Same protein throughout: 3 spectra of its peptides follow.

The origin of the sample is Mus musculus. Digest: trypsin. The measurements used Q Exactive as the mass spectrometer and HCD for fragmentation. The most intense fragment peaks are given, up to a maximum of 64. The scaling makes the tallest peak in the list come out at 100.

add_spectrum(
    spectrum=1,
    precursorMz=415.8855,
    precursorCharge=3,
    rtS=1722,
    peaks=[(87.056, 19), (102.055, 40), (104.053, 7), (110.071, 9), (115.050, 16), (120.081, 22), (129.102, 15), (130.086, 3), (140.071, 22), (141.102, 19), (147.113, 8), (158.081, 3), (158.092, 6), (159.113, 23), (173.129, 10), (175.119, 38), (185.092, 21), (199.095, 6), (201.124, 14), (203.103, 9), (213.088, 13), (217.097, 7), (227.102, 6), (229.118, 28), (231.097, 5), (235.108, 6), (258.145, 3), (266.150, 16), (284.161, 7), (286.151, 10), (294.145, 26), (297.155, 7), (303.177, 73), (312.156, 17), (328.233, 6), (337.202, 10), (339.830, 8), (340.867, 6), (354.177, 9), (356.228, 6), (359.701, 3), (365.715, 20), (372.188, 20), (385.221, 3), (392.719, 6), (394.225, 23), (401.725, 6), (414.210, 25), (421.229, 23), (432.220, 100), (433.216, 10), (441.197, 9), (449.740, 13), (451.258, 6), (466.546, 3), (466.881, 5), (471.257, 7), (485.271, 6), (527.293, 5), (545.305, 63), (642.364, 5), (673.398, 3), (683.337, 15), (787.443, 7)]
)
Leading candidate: ETVEK[+114.0429]LEQR
Estimated probability: 99%
Annotation:
a1	102.055
y1-NH3	158.092
int TV-CO	173.129
y1	175.119
int TV	201.124
a2	203.103
b2-H2O	213.088
int VE	229.118
b2	231.097
y2-NH3	286.151
y2	303.177
b3-H2O	312.156
int K[+114.0429]L-CO	328.233
int EK[+114.0429]-H2O	354.177
int K[+114.0429]L	356.228
int EK[+114.0429]	372.188
y5-H2O²⁺	385.221
y5²⁺	394.225
y3-H2O	414.210
y3	432.220
b4-H2O	441.197
y6-H2O²⁺	449.740
int VEK[+114.0429]	471.257
int EK[+114.0429]L	485.271
y4-H2O	527.293
y4	545.305
b5-H2O	683.337
y5	787.443

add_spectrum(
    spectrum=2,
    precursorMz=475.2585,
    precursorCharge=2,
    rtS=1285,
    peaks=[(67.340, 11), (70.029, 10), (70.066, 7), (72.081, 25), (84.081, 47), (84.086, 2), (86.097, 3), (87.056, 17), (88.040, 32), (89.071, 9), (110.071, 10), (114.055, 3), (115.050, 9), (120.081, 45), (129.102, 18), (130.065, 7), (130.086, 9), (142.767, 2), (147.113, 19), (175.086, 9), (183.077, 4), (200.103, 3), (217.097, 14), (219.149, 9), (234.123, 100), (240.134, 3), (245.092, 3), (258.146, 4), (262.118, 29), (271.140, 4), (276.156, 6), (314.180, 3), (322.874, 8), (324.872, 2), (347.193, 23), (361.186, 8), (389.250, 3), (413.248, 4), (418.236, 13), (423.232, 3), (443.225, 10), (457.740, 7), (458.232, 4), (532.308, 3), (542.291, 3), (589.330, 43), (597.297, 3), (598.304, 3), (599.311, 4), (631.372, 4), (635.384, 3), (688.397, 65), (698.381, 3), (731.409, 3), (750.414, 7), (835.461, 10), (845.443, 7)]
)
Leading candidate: NFVK[+114.0429]AEK
Estimated probability: 99%
Annotation:
Imm-V	72.081
Imm-K-NH3	84.081
a1	87.056
Imm-F	120.081
y1-H2O	129.102
y1-NH3	130.086
y1	147.113
a2	234.123
b2-NH3	245.092
y2-H2O	258.146
b2	262.118
y2	276.156
int K[+114.0429]A	314.180
y3	347.193
b3	361.186
int VK[+114.0429]A	413.248
y6²⁺	418.236
int K[+114.0429]AE	443.225
int VK[+114.0429]AE	542.291
y4	589.330
y5	688.397
y6	835.461

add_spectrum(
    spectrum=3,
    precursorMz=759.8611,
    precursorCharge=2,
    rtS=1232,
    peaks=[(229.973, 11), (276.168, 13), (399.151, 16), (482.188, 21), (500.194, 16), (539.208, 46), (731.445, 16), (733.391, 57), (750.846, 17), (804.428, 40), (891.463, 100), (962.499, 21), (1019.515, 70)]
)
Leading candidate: [-17.0265]-QTEGTGASASQK[+114.0429]TR
Estimated probability: 99%
Annotation:
y2	276.168
b4	399.151
b5-H2O	482.188
b5	500.194
b6-H2O	539.208
y5	733.391
precursor-H2O²⁺	750.846
y6	804.428
y7	891.463
y8	962.499
y9	1019.515

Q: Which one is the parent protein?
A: Next to BRCA1 gene 1 protein (Nbr1, P97432).

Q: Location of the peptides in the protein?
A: ETVEKLEQR (169-177), NFVKAEK (297-303), QTEGTGASASQKTR (527-540).

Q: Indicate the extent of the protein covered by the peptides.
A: 3% of the sequence (30 out of 988 residues).